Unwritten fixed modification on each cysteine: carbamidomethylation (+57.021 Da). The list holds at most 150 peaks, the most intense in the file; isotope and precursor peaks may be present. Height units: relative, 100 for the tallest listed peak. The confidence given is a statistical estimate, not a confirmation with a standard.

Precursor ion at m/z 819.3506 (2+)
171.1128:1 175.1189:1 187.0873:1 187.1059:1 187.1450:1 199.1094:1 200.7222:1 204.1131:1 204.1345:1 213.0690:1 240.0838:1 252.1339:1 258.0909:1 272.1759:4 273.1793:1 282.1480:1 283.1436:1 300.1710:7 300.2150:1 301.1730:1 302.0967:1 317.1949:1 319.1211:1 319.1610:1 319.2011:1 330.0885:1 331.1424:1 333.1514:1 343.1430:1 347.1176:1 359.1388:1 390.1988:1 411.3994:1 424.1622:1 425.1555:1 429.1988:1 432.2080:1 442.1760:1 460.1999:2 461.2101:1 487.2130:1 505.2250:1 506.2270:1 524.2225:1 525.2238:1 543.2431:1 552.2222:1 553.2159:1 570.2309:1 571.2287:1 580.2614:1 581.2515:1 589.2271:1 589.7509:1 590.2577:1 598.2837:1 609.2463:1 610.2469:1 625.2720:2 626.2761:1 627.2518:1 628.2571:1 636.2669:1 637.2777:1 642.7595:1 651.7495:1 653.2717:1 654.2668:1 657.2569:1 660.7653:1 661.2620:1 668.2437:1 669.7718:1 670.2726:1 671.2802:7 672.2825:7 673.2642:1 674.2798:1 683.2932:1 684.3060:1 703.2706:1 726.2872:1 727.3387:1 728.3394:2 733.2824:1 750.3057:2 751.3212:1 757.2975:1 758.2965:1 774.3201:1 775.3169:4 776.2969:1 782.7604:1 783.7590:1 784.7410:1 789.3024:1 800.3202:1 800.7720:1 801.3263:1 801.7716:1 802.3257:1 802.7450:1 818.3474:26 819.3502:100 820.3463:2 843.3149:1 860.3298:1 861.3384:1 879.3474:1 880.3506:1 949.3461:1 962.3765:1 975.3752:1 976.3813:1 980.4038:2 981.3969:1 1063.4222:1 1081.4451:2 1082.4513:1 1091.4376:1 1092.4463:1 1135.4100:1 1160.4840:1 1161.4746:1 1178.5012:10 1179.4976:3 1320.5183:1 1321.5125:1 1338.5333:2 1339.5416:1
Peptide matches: {"LWCPTTENMDADGK": "99%"}
PTMs: only the fixed ones
Molecular formula: C68H104N18O25S2
Explained intensity: 65%
Backbone bonds with an ion: 11 of 13
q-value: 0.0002
From protein: Epididymal sperm-binding protein 1 (ELSPBP1, M3XZ35)
Position in protein: 176-189
Order not fixed by the main ion series: L1-W2, G13-K14
Peak labels: 171.11 PT-CO internal; 187.11 y(2)-NH3; 199.11 PT internal; 204.13 y(2); 258.09 CP internal; 272.18 a(2); 273.18 a(2) iso1; 300.17 b(2); 301.17 b(2) iso1; 302.10 DAD internal; 319.12 WC-CO internal; 319.16 y(3); 347.12 WC internal; 359.14 CPT internal; 390.20 y(4); 429.20 PTTE internal; 432.21 a(3); 460.20 b(3); 487.21 y(5)-H2O; 505.23 y(5); 506.23 y(5) iso1; 543.24 PTTEN internal; 589.75 y(11)++; 590.26 y(11)++ iso1; 636.27 y(6); 660.77 y(12)-H2O++; 661.26 y(12)-H2O++ iso1; 669.77 y(12)++; 670.27 y(12)++ iso1; 674.28 PTTENM internal; 733.28 y(7)-NH3; 750.31 y(7); 819.35 precursor++; 879.35 y(8); 880.35 y(8) iso1; 980.40 y(9); 1081.45 y(10); 1082.45 y(10) iso1; 1160.48 y(11)-H2O; 1178.50 y(11); 1179.50 y(11) iso1; 1320.52 y(12)-H2O; 1321.51 y(12)-NH3; 1338.53 y(12); 1339.54 y(12) iso1

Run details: The sample material stems from Mustela nigripes. Conditions of this sample: material: semen (pooled by diet group); method: C18 nanoLC 60 min, Orbitrap Exploris 480, data-dependent acquisition. Proteins were cut into peptides with trypsin.